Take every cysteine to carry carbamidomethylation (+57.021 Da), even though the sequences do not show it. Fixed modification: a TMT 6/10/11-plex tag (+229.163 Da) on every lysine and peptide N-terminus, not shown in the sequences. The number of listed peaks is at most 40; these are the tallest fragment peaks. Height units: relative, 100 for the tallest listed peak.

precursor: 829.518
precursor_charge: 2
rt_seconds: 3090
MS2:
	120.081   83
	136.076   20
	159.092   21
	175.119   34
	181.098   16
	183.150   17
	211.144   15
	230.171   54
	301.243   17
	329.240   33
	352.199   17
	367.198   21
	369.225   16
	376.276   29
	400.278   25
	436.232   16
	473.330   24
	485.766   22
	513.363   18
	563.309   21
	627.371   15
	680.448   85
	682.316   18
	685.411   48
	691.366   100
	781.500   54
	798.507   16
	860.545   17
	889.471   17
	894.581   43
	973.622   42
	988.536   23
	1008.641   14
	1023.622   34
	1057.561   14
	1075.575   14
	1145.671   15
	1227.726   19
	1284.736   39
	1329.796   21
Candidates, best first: {"VALGDLPLPLAPPR": "99%"}
Formula: C75[13C]4H133N18[15N]O19 | Theoretical neutral mass: 1657.0130 Da | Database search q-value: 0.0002 | Protein: Crumbs cell polarity complex component 2 (Crb2, A0ABK0L9U0) | Location: 1025-1038
Explained peaks:
175.119: y1
230.171: tag ion
301.243: a1
329.240: b1
352.199: y3-NH3
369.225: y3
400.278: b2
513.363: b3
685.411: b5
860.545: y8
973.622: y9
1008.641: b8
1145.671: y11
1329.796: y13

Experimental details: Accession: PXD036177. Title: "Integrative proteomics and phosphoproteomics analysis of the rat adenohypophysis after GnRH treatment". Taxonomy: Rattus norvegicus. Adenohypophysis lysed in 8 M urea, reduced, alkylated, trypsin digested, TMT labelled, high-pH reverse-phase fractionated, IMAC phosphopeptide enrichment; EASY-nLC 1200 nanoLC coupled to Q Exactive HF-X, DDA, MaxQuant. Experimental condition: material: adenohypophysis; multiplexed conditions: negative control and GnRH (gonadorelin) treated. Proteins were subjected to digestion with trypsin. Precursor fragmentation: HCD.